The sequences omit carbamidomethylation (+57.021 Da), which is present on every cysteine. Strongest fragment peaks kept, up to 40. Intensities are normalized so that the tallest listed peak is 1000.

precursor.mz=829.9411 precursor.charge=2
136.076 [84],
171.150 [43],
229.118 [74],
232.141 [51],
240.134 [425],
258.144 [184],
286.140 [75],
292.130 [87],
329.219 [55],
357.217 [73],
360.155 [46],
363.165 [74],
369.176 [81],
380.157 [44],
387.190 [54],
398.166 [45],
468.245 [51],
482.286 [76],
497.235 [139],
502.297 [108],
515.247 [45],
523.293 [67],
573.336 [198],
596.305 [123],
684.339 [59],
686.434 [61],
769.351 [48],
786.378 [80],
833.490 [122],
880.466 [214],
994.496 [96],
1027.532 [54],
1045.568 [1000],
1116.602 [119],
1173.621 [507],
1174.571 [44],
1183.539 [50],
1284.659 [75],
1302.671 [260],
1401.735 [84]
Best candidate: GTVVEGAPDFIANQIK
Match confidence: very strong
Elemental formula: C74H119N19O24 | Theoretical neutral mass: 1657.8675 Da | Precursor error: +0.1 ppm | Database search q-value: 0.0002 | Species: Sordaria macrospora | Measured neutral mass: 1657.868 Da | Cleavage: one end was not made by the enzyme
Assigned peaks: 1045.57 (y9) | 1173.62 (y11) | 240.13 (b3-H2O) | 1302.67 (y12) | 573.34 (y5) | 258.14 (b3) | 596.31 (b7-H2O) | 833.49 (y7) | 1116.60 (y10) | 502.30 (y4) | 1401.74 (y13) | 286.14 (internal VEG) | 1284.66 (y12-H2O) | 229.12 (internal VE) | 357.22 (b4) | 523.29 (y9 2+) | 329.22 (a4) | 468.25 (b5-H2O) | 360.16 (internal PDF)

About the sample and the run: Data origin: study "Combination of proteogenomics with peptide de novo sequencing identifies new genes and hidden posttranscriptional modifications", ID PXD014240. Species sampled: Sordaria macrospora. Experimental condition: strain: R19027 (wild type); genotype: wild type; genome: PRJNA391581; material: mycelium; time: 7 days; medium: BMM liquid medium; method: trypsin digestion, pH 8. Protein digestion was performed with trypsin.